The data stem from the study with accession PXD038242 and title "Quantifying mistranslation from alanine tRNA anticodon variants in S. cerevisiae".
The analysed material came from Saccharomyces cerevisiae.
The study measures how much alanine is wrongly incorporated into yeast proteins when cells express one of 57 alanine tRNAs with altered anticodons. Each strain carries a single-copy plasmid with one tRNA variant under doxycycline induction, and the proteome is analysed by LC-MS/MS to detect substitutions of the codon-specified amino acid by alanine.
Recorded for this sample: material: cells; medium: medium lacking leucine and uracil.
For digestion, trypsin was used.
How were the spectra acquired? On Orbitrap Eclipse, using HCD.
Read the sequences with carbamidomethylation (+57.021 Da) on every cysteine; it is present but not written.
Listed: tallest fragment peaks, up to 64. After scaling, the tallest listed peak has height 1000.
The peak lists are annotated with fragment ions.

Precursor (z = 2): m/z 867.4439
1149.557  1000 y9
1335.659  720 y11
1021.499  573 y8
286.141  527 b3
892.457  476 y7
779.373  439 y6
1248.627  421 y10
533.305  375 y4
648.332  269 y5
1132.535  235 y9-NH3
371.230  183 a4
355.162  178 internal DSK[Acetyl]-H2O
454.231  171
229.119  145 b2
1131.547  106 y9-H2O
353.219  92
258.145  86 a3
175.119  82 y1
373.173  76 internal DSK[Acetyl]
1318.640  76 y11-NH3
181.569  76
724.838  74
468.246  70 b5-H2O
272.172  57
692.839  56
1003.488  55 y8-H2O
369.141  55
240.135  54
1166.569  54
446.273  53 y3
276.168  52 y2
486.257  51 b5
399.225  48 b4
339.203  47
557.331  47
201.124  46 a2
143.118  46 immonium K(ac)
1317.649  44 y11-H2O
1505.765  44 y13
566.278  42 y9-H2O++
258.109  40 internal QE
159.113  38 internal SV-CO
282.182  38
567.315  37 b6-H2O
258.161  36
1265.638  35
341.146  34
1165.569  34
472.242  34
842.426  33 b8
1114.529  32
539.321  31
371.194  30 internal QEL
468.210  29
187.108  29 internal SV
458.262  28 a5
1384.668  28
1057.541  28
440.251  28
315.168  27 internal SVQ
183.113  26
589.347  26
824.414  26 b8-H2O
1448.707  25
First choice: LDGLSVQELMDSK[Acetyl]TR [99%]
Molecular formula: C72H124N20O27S
Theoretical neutral mass: 1732.8666 Da
Error: +3.9 ppm
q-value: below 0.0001
Protein: Inosine-5'-monophosphate dehydrogenase 3 (IMD3, P50095)
Protein positions: 20-34
Observed mass: 1732.873 Da
Residues the ladder does not order: L1-D2